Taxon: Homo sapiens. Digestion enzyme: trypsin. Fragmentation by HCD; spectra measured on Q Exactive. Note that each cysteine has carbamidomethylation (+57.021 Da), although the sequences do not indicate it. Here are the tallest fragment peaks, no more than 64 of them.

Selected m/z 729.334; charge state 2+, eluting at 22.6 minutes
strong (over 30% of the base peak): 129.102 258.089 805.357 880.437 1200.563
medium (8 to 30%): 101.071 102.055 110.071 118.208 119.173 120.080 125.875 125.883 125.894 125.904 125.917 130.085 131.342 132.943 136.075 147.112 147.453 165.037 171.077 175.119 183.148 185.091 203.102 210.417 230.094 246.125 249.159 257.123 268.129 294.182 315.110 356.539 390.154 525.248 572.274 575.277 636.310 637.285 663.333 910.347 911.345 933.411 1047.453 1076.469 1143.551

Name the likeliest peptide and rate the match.
PCGPIQPATCNSR, probability 0.99

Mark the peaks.
101.071 [Q immonium]; 175.119 [y1]; 230.094 [a2]; 258.089 [b2]; 315.110 [b3]; 525.248 [b5]; 572.274 [y10^2+]; 637.285 [y5]; 805.357 [y7]; 933.411 [y8]; 1143.551 [y10]; 1200.563 [y11]

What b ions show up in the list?
b2, b3 and b5.